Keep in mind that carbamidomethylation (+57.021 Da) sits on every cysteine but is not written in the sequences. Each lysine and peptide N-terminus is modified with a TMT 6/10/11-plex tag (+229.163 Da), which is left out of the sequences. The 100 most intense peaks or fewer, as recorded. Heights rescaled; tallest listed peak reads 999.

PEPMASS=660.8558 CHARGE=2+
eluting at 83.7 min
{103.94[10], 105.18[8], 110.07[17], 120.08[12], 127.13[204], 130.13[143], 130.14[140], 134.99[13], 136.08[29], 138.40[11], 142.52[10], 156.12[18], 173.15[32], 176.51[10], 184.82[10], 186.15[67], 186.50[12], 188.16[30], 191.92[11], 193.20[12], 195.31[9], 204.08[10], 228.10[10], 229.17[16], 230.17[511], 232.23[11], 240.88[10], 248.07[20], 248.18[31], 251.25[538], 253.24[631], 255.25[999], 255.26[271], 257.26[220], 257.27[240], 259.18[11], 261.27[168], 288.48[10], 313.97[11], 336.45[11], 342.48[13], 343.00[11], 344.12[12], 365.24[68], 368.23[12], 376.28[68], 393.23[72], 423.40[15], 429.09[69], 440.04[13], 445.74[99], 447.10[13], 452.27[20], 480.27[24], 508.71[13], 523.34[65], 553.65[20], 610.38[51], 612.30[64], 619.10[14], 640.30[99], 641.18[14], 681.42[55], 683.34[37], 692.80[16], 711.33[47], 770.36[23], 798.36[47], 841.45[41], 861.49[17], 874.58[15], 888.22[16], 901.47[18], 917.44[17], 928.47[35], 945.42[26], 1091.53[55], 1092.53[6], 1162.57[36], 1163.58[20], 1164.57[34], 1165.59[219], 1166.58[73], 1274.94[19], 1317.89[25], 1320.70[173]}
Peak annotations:
- 230.17: intact tag
- 127.13: tag reporter
- 1320.70: p
- 130.13: tag reporter
- 130.14: tag reporter
- 640.30: b3
- 393.23: b1
- 376.28: y1
- 365.24: a1
- 523.34: y2
- 612.30: a3
- 681.42: y4
- 610.38: y3
- 798.36: b5
- 711.33: b4
- 841.45: y5
- 683.34: a4
- 928.47: y6
- 136.08: immonium Y
- 945.42: b6
- 480.27: b2
- 452.27: a2
- 917.44: a6
- 120.08: immonium F
Rank 1: YSCASFK
Estimated probability: 0.90
Modifications: only the fixed ones | Chemical formula: C54[13C]8H95N11[15N]2O16S | Theoretical neutral mass: 1319.6950 Da | Precursor mass error: +1.6 ppm | Bonds covered: 6 of 6

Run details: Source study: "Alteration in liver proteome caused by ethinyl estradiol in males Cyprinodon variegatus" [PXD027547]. Sample organism: Cyprinodon variegatus. Experimental condition: run type: fraction series; material: liver; sex: male; TMT mix: 5 ethinyl estradiol 100 ng/L pools and 5 solvent control (DMSO) pools; time: 7 days exposure. The protease here was trypsin. Instrument: LTQ Orbitrap Elite.